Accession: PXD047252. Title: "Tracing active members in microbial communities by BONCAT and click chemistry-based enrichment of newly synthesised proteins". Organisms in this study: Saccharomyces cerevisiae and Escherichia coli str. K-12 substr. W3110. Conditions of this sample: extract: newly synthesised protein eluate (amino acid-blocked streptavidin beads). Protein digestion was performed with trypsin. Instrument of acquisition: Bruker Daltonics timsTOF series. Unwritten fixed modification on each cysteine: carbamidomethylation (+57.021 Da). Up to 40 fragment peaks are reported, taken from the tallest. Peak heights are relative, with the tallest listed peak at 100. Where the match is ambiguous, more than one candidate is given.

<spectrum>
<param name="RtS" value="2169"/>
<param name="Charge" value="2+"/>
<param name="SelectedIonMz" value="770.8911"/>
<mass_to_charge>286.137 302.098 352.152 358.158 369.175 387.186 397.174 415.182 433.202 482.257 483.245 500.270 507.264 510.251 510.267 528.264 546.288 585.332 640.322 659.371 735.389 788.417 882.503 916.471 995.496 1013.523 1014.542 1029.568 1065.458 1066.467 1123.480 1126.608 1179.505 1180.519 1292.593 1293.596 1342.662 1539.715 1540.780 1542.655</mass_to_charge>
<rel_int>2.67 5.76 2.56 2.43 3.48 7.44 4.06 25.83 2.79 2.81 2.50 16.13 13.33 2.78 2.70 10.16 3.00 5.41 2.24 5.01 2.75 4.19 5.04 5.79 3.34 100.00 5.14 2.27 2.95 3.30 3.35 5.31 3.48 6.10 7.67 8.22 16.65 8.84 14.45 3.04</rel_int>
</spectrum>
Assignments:
y(3) +EER: 433.202
y(4) +L: 546.288
y(5) +I: 659.371
y(6) +E: 788.417
y(7) +Q: 916.471
y(8) +P: 1013.523
y(8)++: 507.264
y(9) +I: 1126.608
b(3) +IGD: 286.137
b(4) +E: 415.182
b(5) +I: 528.264
b(9): 995.496
b(4)-H2O: 397.174
b(5)-H2O: 510.251
a(4): 387.186
a(5): 500.270
prec: 1540.780
internal GDE: 302.098
internal DEI: 358.158
Peptide matches: {"IGDEIPQEILEER": "99%"}
Modifications: none
Chemical formula: C66H109N17O25
Monoisotopic mass: 1539.7781 Da
Error: -6.7 ppm
Cleavages seen: 8 of 12
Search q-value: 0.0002
Measured neutral mass: 1539.768 Da
Specificity: one end was not made by the enzyme
Order not shown by the fragments: I1-D3, E11-R13